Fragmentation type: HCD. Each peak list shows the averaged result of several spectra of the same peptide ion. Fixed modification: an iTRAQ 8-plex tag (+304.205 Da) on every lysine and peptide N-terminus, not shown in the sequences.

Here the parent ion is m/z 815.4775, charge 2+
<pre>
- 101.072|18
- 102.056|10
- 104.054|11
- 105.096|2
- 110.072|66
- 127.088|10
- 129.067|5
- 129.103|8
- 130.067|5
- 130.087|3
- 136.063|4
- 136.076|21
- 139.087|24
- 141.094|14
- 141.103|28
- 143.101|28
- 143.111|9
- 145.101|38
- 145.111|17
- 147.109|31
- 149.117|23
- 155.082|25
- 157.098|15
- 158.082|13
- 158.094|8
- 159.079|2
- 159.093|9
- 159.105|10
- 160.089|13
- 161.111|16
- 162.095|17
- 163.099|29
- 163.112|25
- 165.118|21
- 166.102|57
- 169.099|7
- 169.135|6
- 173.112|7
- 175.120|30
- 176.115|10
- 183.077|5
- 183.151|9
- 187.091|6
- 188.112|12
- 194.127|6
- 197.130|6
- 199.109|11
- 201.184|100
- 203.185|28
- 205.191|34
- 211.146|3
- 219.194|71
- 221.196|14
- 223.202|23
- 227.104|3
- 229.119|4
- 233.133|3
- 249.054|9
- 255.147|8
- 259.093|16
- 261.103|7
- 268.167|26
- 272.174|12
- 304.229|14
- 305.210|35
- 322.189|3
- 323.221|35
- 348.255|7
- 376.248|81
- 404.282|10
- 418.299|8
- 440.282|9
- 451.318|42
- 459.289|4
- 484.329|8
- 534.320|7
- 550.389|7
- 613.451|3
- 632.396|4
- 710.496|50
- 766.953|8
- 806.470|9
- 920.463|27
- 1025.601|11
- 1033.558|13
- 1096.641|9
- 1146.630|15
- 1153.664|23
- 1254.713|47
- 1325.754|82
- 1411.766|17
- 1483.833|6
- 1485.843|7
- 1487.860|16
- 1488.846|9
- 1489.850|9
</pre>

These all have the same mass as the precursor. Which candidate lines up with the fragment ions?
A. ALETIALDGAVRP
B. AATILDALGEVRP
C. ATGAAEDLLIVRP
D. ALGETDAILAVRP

C (ATGAAEDLLIVRP). Number of matched b and y ions: 3 for A, 3 for B, 12 for C and 3 for D.

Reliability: 0.99
Peak assignments: 376.248 -> b1, 710.496 -> y6, 1254.713 -> y12, 305.210 -> intact tag, 920.463 -> b7, 1153.664 -> y11, 1146.630 -> b9, 1033.558 -> b8, 272.174 -> y2, 1025.601 -> y9, 102.056 -> imm. E, 806.470 -> prec-H2O++, 1096.641 -> y10, 255.147 -> y2-NH3, 484.329 -> y4, 348.255 -> a1, 534.320 -> b3, 459.289 -> b2-H2O